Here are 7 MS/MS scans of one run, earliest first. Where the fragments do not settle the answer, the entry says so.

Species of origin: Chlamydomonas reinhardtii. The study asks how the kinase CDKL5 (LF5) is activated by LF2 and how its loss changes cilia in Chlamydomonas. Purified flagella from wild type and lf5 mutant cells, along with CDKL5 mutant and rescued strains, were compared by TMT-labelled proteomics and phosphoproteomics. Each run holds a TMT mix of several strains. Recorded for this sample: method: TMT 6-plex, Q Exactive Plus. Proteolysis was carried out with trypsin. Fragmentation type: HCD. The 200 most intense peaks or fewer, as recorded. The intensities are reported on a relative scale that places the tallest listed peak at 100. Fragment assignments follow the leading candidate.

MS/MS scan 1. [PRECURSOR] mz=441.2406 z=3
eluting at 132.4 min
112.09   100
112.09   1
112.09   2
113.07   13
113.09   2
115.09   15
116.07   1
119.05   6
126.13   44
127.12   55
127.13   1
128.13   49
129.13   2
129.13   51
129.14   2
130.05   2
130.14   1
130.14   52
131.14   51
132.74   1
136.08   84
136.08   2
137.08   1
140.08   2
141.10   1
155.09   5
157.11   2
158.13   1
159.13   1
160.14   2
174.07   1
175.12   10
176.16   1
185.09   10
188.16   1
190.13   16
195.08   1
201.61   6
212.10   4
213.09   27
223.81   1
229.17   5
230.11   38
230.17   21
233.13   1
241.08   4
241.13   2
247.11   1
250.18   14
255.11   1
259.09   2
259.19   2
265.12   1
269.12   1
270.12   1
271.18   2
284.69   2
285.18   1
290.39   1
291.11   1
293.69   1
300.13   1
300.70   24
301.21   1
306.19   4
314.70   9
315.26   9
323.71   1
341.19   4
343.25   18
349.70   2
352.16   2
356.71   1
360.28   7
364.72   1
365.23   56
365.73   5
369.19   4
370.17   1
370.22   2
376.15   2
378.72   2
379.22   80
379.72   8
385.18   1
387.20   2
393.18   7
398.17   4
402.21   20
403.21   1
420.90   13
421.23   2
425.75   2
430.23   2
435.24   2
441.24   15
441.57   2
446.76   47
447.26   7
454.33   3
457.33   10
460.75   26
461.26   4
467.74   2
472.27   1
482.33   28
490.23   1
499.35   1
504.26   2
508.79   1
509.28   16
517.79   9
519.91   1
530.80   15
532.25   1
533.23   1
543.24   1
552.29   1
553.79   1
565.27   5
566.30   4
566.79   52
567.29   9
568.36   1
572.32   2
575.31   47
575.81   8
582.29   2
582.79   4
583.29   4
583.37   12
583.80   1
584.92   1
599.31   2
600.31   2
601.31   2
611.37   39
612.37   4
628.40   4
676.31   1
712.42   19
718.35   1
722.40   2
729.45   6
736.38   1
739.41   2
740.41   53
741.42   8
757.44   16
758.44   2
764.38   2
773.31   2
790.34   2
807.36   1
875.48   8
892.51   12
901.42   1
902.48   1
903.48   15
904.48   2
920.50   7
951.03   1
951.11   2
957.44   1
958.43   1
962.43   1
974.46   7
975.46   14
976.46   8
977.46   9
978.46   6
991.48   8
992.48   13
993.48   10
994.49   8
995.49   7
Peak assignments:
y1	175.12
y3	402.21
y3²⁺	201.61
y4	565.27
y7²⁺	490.23
b1	343.25
b2	499.35
b2²⁺	250.18
b3	628.40
b3²⁺	314.70
b4	757.44
b4²⁺	379.22
b5	920.50
b5²⁺	460.75
y1-H2O	157.11
y3-NH3	385.18
y5-H2O	676.31
y7-NH3	962.43
b2-NH3	482.33
b3-NH3	611.37
b3-NH3²⁺	306.19
b4-NH3	740.41
b4-H2O²⁺	370.22
b5-NH3	903.48
a1	315.26
a4	729.45
a5	892.51
parent-H2O³⁺	435.24
parent³⁺	441.24
Imm-R-NH3	112.09
Imm-Y	136.08
intact tag	230.17
reporter ion	126.13
reporter ion	127.12
reporter ion	127.13
reporter ion	128.13
reporter ion	129.13
reporter ion	129.13
reporter ion	129.14
reporter ion	130.14
reporter ion	130.14
reporter ion	131.14
Imm-Y iso1	137.08
b4²⁺ iso1	379.72
y3 iso1	403.21
parent³⁺ iso1	441.57
b5²⁺ iso1	461.26
b3-NH3 iso1	612.37
b4-NH3 iso1	741.42
b4 iso1	758.44
b5-NH3 iso1	904.48
Sequences that fit:
1. (+229.16)-LREEYP(+15.99)NR (tentative, 55%)

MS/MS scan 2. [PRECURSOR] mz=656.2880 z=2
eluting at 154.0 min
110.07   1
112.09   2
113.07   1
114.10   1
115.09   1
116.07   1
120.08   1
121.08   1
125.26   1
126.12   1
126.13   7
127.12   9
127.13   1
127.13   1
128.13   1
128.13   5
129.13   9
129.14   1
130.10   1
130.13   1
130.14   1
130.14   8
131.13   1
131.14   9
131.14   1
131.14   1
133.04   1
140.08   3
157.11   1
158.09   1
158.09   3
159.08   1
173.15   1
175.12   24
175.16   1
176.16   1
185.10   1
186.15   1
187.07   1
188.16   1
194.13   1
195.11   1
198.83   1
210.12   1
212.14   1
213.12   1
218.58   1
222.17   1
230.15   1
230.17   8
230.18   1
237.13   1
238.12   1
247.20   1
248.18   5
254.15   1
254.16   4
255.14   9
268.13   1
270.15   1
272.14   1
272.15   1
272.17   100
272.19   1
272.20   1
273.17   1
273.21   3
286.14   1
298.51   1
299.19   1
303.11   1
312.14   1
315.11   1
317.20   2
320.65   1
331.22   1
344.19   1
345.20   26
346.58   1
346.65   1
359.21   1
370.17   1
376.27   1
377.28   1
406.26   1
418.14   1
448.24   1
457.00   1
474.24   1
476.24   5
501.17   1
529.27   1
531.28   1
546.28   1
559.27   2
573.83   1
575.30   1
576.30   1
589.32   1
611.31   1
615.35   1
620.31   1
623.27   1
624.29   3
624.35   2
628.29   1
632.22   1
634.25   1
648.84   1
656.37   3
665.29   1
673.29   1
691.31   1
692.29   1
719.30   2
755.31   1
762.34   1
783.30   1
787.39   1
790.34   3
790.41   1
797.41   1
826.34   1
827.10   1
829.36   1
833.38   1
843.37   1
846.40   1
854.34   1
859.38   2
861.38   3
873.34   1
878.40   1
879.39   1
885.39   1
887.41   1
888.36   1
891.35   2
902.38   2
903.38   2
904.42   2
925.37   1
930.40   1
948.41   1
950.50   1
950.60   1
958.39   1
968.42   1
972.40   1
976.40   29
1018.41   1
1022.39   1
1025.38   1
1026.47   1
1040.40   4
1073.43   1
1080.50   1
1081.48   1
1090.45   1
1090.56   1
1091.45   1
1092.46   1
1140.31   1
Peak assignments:
y1	175.12
y2	272.17
y5	529.27
b1	345.20
b2	476.24
b3	623.27
b4	783.30
b5	854.34
b6	925.37
b7	1040.40
y1-H2O	157.11
y1-NH3	158.09
y2-H2O	254.16
y2-NH3	255.14
y3-NH3	370.17
y8-CH4SO	903.38
b3-CH4SO	559.27
b4-CH4SO	719.30
b5-CH4SO	790.34
b6-CH4SO	861.38
b7-CH4SO	976.40
b7-H2O	1022.39
a1	317.20
a2	448.24
a4	755.31
a5	826.34
internal AD-CO	159.08
internal AD	187.07
internal C(+57.02)AA	303.11
internal C(+57.02)AAD	418.14
Imm-R-NH3	112.09
Imm-C(cam)	133.04
intact tag	230.17
reporter ion	126.12
reporter ion	126.13
reporter ion	127.12
reporter ion	127.13
reporter ion	127.13
reporter ion	128.13
reporter ion	128.13
reporter ion	129.13
reporter ion	129.14
reporter ion	130.13
reporter ion	130.14
reporter ion	130.14
reporter ion	131.13
reporter ion	131.14
reporter ion	131.14
reporter ion	131.14
y2 iso1	273.17
Sequences that fit:
1. (+229.16)-N(+0.98)MM(+15.99)C(+57.02)AADPR (firm, 98%)
Calculated mass: 1310.5620 Da; Precursor mass error: -0.4 ppm; Backbone bonds with an ion: 8 of 8

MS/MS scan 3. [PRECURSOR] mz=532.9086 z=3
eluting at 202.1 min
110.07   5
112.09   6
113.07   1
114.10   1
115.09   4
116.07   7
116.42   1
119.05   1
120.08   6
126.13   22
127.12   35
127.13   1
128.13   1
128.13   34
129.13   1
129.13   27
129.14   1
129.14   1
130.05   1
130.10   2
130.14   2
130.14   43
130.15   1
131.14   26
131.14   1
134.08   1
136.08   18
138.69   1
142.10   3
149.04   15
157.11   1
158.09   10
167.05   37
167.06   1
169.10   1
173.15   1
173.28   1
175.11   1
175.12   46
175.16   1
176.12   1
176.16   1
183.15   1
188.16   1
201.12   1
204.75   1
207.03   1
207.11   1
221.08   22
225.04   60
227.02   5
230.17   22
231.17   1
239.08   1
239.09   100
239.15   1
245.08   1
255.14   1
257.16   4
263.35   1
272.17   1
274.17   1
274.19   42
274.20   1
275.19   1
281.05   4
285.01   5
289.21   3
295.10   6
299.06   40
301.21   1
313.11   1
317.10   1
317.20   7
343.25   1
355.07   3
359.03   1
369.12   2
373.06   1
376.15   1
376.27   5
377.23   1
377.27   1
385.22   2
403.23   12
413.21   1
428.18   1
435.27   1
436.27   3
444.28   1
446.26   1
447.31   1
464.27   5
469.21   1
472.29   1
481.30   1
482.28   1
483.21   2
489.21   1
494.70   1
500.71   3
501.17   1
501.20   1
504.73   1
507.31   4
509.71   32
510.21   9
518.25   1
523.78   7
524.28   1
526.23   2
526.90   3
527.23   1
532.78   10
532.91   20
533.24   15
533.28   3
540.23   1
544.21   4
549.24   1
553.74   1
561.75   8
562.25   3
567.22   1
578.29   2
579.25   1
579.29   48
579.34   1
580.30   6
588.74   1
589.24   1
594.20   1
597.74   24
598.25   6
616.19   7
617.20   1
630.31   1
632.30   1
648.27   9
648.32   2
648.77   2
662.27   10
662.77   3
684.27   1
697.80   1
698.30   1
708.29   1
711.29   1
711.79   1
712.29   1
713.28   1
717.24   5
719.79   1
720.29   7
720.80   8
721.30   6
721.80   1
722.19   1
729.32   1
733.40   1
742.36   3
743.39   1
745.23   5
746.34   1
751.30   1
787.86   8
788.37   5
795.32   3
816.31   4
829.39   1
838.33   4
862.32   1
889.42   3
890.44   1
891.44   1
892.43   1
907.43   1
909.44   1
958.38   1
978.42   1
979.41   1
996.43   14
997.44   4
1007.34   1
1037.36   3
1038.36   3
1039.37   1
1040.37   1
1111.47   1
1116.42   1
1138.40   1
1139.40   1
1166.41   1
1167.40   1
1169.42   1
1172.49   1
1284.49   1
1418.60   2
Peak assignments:
y1	175.12
y2	274.19
y3	403.23
y4	540.23
y7²⁺	428.18
y8²⁺	509.71
y9²⁺	567.22
b1	317.20
b2	464.27
b3	579.29
b4	742.36
b5	829.39
y1-H2O	157.11
y1-NH3	158.09
y2-NH3	257.16
y3-H2O	385.22
y6-NH3	751.30
y6-NH3²⁺	376.15
y7-NH3	838.33
y8-H2O²⁺	500.71
y8-NH3²⁺	501.20
y9-NH3	1116.42
b2-H2O	446.26
a1	289.21
a2	436.27
parent-H2O³⁺	526.90
parent³⁺	532.91
Imm-R-NH3	112.09
Imm-F	120.08
Imm-Y	136.08
intact tag	230.17
reporter ion	126.13
reporter ion	127.12
reporter ion	127.13
reporter ion	128.13
reporter ion	128.13
reporter ion	129.13
reporter ion	129.13
reporter ion	129.14
reporter ion	129.14
reporter ion	130.14
reporter ion	130.14
reporter ion	130.15
reporter ion	131.14
reporter ion	131.14
y1 iso1	176.12
intact tag iso1	231.17
y2 iso1	275.19
y8²⁺ iso1	510.21
parent-H2O³⁺ iso1	527.23
parent³⁺ iso1	533.24
b3 iso1	580.30
Sequences that fit:
1. (+229.16)-SFDYSNNDEVR, carrying a sodium ion in place of a proton (+21.982 Da) at an undetermined site (good, 90%)

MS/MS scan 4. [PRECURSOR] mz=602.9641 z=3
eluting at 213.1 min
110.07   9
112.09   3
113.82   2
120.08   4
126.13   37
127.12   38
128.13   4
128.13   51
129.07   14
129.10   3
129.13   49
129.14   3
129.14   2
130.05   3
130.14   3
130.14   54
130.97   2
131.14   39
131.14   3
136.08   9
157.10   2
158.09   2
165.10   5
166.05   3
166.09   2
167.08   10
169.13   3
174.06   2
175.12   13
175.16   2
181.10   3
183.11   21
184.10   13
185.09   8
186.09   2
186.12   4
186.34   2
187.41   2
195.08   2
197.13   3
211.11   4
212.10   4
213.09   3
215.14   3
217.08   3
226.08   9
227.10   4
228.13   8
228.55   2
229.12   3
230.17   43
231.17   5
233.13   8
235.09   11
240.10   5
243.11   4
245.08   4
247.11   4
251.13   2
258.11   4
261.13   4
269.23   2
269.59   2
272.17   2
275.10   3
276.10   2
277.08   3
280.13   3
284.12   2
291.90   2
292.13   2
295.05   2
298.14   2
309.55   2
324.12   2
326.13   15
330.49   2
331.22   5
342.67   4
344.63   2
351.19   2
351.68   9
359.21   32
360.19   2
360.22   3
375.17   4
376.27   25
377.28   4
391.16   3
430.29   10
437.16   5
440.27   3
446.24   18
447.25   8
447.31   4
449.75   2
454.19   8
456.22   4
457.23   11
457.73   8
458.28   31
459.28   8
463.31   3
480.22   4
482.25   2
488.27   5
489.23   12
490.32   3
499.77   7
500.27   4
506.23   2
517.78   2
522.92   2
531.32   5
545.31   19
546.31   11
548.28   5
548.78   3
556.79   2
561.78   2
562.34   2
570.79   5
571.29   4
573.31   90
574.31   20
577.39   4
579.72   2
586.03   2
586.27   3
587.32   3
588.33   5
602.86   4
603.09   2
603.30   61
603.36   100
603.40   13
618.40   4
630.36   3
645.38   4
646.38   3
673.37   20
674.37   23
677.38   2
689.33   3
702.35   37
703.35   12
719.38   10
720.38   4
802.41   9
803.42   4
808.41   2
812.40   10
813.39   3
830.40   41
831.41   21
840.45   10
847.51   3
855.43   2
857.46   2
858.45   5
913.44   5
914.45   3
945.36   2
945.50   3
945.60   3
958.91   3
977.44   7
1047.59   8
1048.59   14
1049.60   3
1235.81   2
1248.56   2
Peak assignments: nothing assigned
Sequences that fit: no peptide assigned

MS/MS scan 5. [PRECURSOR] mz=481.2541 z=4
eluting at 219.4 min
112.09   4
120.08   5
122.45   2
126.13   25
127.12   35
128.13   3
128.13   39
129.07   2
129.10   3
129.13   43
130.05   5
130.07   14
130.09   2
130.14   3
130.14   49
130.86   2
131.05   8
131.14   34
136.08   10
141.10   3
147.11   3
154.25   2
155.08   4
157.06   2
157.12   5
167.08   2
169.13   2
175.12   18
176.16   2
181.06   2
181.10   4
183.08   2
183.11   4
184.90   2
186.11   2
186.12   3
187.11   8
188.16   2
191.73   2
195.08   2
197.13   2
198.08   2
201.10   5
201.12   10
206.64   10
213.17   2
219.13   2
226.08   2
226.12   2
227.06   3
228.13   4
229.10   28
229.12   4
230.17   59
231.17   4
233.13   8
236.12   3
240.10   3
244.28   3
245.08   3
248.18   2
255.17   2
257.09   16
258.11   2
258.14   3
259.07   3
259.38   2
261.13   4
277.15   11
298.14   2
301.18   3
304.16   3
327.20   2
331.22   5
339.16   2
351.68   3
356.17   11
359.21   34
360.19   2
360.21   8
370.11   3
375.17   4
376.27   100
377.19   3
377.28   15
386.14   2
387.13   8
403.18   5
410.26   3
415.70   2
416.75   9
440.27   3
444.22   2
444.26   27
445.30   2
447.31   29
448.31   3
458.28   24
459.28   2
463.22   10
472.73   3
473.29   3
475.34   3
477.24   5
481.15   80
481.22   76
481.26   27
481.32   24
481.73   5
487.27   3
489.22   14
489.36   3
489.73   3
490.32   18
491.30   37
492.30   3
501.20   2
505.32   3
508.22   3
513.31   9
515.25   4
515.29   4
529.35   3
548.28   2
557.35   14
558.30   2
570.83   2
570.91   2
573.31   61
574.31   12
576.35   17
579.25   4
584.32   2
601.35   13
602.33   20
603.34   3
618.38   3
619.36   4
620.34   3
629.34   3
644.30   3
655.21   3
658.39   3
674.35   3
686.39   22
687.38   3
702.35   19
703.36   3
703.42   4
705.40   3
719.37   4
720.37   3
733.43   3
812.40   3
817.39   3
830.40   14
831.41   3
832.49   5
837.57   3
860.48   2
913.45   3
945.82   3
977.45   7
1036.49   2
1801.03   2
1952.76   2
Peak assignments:
y1	376.27
y2	491.30
y3	619.36
b1	359.21
b2	458.28
b3	573.31
b4	702.35
b5	830.40
b6	977.45
y2-H2O	473.29
y3-H2O	601.35
y3-NH3	602.33
b2-H2O	440.27
b5-H2O	812.40
a1	331.22
a4	674.35
internal LNV	327.20
internal M(+15.99)LN	375.17
intact tag	230.17
reporter ion	126.13
reporter ion	127.12
reporter ion	128.13
reporter ion	128.13
reporter ion	129.13
reporter ion	130.14
reporter ion	130.14
reporter ion	131.14
intact tag iso1	231.17
b1 iso1	360.21
y1 iso1	377.28
b2 iso1	459.28
y2 iso1	492.30
b3 iso1	574.31
y3-NH3 iso1	603.34
b4 iso1	703.36
b5 iso1	831.41
Sequences that fit:
1. (+229.16)-EVDEQM(+15.99)LNVQN(+0.98)K(+229.16) (good, 85%)
2. (+229.16)-EVDEQM(+15.99)LNVQ(+0.98)NK(+229.16) (speculative, 10%)
3. (+229.16)-EVDEQM(+15.99)LN(+0.98)VQNK(+229.16) (speculative, 5%)
Too few site-determining ions to place the modification firmly.
Calculated mass: 1920.9868 Da; Precursor mass error: +0.2 ppm; Backbone bonds with an ion: 9 of 11

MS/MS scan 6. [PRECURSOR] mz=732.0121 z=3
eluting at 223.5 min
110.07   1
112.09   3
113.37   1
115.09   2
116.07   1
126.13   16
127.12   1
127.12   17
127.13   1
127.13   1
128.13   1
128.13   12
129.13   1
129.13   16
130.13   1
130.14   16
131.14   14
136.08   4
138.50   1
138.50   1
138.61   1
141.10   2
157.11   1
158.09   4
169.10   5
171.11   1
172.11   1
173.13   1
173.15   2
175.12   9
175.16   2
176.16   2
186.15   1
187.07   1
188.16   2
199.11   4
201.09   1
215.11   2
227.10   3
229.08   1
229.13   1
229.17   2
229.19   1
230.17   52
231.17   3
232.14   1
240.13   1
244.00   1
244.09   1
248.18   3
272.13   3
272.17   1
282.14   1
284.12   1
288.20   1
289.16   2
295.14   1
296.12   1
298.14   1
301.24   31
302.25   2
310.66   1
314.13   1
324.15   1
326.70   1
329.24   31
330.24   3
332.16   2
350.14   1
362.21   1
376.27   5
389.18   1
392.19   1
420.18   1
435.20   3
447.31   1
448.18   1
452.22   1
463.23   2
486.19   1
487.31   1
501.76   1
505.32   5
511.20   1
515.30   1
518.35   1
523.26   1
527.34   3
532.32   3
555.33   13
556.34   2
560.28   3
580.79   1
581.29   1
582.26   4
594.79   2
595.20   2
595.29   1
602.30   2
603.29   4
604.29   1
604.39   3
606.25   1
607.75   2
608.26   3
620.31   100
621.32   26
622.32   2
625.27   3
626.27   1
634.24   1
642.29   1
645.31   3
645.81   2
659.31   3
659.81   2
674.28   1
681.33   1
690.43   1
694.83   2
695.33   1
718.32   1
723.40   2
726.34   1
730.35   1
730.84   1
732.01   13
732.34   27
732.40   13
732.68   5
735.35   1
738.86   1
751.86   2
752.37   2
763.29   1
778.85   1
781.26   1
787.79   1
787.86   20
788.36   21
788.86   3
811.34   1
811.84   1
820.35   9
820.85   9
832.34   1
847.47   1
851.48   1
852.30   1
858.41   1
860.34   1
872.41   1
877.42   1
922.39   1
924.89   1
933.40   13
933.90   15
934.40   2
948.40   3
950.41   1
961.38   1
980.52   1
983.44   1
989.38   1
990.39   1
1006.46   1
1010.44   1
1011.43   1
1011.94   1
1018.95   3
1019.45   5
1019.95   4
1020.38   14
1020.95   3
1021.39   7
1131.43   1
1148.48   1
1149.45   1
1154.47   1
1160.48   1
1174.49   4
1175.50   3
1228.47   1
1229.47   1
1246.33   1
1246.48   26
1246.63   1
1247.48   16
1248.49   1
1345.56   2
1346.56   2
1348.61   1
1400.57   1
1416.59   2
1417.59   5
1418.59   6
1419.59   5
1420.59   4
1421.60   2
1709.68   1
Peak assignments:
y1	175.12
y2	232.14
y3	289.16
y4	452.22
y5	523.26
y6	620.31
y6²⁺	310.66
y7	735.35
y9	877.42
y10	1006.46
y12²⁺	607.75
y14	1400.57
y17²⁺	820.35
y19²⁺	933.40
b1	329.24
b3	555.33
b7	851.48
b8	980.52
y1-H2O	157.11
y1-NH3	158.09
y2-NH3	215.11
y3-NH3	272.13
y4-NH3	435.20
y6-NH3	603.29
y7-NH3	718.32
y17-H2O²⁺	811.34
a1	301.24
a3	527.34
parent-NH3³⁺	726.34
parent³⁺	732.01
internal PA-CO	141.10
internal PA	169.10
internal GE	187.07
internal PE-CO	199.11
internal EA	201.09
internal PE	227.10
internal PAA	240.13
internal GEG	244.09
internal ADP	284.12
internal EPA	298.14
internal PEP	324.15
internal PAY	332.16
internal PAYG	389.18
Imm-R-NH3	112.09
Imm-Y	136.08
intact tag	230.17
reporter ion	126.13
reporter ion	127.12
reporter ion	127.12
reporter ion	127.13
reporter ion	127.13
reporter ion	128.13
reporter ion	128.13
reporter ion	129.13
reporter ion	129.13
reporter ion	130.13
reporter ion	130.14
reporter ion	131.14
intact tag iso1	231.17
a1 iso1	302.25
b1 iso1	330.24
b3 iso1	556.34
y6-NH3 iso1	604.29
y12²⁺ iso1	608.26
y6 iso1	621.32
y6 iso2	622.32
parent³⁺ iso1	732.34
parent³⁺ iso2	732.68
y17²⁺ iso1	820.85
y19²⁺ iso1	933.90
y19²⁺ iso2	934.40
Sequences that fit:
1. (+229.16)-VPEPAAGEGEEAADPAYGGR, carrying a sodium ion in place of a proton (+21.982 Da) at an undetermined site (tentative, 40%)

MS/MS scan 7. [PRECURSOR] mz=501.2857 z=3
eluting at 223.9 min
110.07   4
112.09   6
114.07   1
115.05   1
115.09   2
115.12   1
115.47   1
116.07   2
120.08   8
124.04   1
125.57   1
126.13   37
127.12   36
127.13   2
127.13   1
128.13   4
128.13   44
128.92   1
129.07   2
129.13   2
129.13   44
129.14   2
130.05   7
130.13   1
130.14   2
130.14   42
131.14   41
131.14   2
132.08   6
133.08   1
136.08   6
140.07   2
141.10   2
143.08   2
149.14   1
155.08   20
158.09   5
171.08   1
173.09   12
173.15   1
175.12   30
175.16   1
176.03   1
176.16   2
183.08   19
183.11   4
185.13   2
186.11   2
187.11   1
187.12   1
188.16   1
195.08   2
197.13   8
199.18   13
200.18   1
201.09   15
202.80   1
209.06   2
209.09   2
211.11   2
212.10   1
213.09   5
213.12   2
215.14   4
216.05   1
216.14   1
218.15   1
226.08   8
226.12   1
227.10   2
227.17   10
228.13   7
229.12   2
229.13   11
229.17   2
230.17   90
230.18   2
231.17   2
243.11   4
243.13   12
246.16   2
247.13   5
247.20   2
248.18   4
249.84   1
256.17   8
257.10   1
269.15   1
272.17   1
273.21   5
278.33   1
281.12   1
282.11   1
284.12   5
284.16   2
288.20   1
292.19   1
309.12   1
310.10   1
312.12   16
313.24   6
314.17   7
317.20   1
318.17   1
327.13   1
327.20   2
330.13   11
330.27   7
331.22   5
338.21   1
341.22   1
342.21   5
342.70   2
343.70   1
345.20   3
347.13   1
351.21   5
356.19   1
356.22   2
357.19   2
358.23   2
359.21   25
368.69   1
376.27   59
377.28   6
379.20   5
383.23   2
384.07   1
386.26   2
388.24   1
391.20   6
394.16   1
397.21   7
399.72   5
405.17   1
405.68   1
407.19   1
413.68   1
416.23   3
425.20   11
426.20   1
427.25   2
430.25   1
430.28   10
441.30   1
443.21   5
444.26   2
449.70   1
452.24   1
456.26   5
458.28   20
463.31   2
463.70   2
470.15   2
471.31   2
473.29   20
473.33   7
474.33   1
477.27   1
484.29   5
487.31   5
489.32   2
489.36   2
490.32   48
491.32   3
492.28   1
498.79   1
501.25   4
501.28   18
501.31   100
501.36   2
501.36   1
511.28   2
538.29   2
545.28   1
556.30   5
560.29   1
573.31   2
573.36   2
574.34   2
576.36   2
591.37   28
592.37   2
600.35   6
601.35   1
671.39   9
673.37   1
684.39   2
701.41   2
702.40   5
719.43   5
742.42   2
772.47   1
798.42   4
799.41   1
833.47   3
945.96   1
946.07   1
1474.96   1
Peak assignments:
y1	376.27
y2	490.32
y3	591.37
y4	719.43
y5	833.47
b2	201.09
b3	330.13
b4	443.21
b5	556.30
y2-NH3	473.29
y3-H2O	573.36
y3-NH3	574.34
y4-H2O	701.41
y4-NH3	702.40
y4-H2O²⁺	351.21
b2-H2O	183.08
b3-H2O	312.12
b4-H2O	425.20
b5-H2O	538.29
a2	173.09
parent³⁺	501.28
internal AEL	314.17
internal ELL-H2O	338.21
internal LLN	341.22
internal LNQ	356.19
internal ELL	356.22
internal AELL	427.25
intact tag	230.17
reporter ion	126.13
reporter ion	127.12
reporter ion	127.13
reporter ion	127.13
reporter ion	128.13
reporter ion	128.13
reporter ion	129.13
reporter ion	129.13
reporter ion	129.14
reporter ion	130.13
reporter ion	130.14
reporter ion	130.14
reporter ion	131.14
reporter ion	131.14
intact tag iso1	231.17
y1 iso1	377.28
b4-H2O iso1	426.20
y2 iso1	491.32
y3 iso1	592.37
Sequences that fit:
1. EAELLLNQTNK(+229.16) (firm, 99%)
Calculated mass: 1500.8351 Da; Precursor mass error: +0.1 ppm; Backbone bonds with an ion: 9 of 10